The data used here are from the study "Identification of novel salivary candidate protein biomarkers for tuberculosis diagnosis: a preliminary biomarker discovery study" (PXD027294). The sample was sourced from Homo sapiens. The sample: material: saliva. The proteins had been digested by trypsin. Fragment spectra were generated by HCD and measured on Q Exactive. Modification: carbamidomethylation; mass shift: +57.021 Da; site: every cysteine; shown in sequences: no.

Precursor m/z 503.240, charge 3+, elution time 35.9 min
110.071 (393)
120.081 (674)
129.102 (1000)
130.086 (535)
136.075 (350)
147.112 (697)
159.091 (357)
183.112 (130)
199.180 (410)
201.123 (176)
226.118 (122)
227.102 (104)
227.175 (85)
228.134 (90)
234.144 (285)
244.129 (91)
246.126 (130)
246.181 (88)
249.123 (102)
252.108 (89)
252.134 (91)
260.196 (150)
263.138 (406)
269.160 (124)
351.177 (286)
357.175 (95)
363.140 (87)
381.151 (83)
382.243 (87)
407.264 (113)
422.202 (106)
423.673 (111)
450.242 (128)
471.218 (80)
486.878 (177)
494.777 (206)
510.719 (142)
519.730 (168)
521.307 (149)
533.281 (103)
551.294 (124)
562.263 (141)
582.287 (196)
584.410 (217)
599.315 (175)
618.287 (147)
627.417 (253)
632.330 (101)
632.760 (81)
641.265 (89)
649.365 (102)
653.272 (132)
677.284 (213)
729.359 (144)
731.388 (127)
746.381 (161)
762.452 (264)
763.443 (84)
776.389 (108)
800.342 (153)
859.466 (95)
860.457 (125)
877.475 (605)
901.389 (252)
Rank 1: ILNEHTFCAGMSK (near certain)
PTMs: only the fixed ones
Elemental formula: C64H102N18O20S2
Share of listed intensity explained: 42%
Backbone bonds with an ion: 8 of 12
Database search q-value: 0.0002
Protein: Haptoglobin (HP, P00738)
Position in protein: 333-345
Taxon: Homo sapiens
Termini: one end was not made by the enzyme
Stretches of unproven order: N3-E4, C8-A9, G10-M11
Assigned peaks:
y1: 147.112
y2: 234.144
y4: 422.202
y6: 653.272
y7: 800.342
y8: 901.389
y9++: 519.730
y11++: 641.265
b2: 227.175
y1-H2O: 129.102
y1-NH3: 130.086
y9-H2O++: 510.719
y11-NH3++: 632.760
a2: 199.180
LNE internal: 357.175
NEH-H2O internal: 363.140
NEH internal: 381.151
imm. H: 110.071
imm. F: 120.081